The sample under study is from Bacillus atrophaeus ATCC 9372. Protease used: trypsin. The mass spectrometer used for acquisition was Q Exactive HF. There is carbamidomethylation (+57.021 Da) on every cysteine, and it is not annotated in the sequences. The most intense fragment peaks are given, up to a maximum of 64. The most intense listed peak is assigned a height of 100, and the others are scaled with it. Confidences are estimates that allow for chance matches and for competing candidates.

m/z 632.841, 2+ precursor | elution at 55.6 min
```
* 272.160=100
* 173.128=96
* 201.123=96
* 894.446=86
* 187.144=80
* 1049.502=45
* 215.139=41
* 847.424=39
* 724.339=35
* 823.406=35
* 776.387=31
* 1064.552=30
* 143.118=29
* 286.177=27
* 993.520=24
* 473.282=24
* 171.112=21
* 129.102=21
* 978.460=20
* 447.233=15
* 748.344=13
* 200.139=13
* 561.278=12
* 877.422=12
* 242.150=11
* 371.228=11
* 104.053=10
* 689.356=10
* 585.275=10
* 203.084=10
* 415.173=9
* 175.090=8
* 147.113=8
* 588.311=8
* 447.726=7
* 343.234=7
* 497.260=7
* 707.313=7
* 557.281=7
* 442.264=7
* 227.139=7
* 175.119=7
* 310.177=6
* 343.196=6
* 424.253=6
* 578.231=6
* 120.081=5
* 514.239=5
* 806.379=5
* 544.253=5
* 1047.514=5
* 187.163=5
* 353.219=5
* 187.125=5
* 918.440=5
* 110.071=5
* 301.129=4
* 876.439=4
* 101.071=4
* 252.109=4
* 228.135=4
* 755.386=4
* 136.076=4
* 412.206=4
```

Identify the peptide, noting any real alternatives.
* SLAVAVYNHYK	high, 99%

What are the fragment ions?
110.071  immonium H
129.102  y1-H2O+
136.076  immonium Y
143.118  AV-CO internal
147.113  y1+
171.112  AV internal
173.128  a2+
201.123  b2+
242.150  AVA internal
252.109  NH internal
272.160  b3+
301.129  HY internal
310.177  y2+
343.234  a4+
353.219  b4-H2O+
371.228  b4+
412.206  y6++
415.173  YNH internal
424.253  b5-H2O+
442.264  b5+
447.233  y3+
447.726  y7++
497.260  y8++
514.239  VYNH internal
544.253  y4-NH3+
561.278  y4+
578.231  YNHY internal
707.313  y5-NH3+
724.339  y5+
806.379  y6-NH3+
823.406  y6+
877.422  y7-NH3+
894.446  y7+
993.520  y8+
1047.514  y9-NH3+
1064.552  y9+
Likely co-fragmented peptide: TIAMASTDGIQR [z=2] - y1+ 175.119, b2+ 215.139, b3+ 286.177, y4+ 473.282, y5+ 588.311, y6+ 689.356, y7+ 776.387, y8+ 847.424, y9+ 978.460, y10+ 1049.502